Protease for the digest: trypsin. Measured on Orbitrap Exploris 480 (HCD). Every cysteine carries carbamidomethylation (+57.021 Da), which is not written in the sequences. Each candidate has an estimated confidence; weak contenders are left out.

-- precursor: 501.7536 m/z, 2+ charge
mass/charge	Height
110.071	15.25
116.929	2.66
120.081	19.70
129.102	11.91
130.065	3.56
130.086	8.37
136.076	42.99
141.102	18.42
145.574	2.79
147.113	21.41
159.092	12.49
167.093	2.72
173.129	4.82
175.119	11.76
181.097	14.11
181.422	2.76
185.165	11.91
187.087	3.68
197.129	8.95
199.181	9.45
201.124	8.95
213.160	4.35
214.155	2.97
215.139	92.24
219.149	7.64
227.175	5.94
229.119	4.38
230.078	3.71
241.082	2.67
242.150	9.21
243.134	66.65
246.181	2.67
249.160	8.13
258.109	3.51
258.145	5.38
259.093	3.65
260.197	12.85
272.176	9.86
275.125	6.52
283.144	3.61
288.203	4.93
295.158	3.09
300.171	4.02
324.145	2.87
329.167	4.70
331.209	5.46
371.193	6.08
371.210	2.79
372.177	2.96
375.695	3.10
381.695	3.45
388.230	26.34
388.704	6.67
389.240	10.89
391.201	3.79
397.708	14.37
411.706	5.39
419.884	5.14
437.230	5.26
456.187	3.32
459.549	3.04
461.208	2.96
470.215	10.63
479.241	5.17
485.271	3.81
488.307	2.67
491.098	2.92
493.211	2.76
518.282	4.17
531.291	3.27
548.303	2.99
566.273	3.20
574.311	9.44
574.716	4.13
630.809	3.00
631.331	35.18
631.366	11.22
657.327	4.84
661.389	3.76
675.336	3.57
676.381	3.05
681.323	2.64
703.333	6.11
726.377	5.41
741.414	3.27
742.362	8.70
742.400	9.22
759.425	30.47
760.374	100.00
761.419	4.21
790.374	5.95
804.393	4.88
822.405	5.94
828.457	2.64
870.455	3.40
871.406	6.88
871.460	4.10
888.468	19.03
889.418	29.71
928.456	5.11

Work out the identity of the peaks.
159.092 [imm W] | 175.119 [y1] | 215.139 [a2] | 241.082 [EE-H2O internal] | 243.134 [b2] | 259.093 [EE internal] | 331.209 [y3] | 372.177 [b3] | 388.230 [y4] | 574.311 [y5] | 631.331 [y6] | 742.362 [y7-H2O] | 760.374 [y7] | 871.406 [y8-H2O] | 889.418 [y8]

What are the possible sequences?
LEEGWGGVR (prob. 0.99)
Apparently also in the isolation window: LEQLELEK/2 at m/z 501.28, with 147.113 [y1] | 371.193 [b3] | 389.240 [y3] | 518.282 [y4] | 631.366 [y5] | 759.425 [y6] | 888.468 [y7]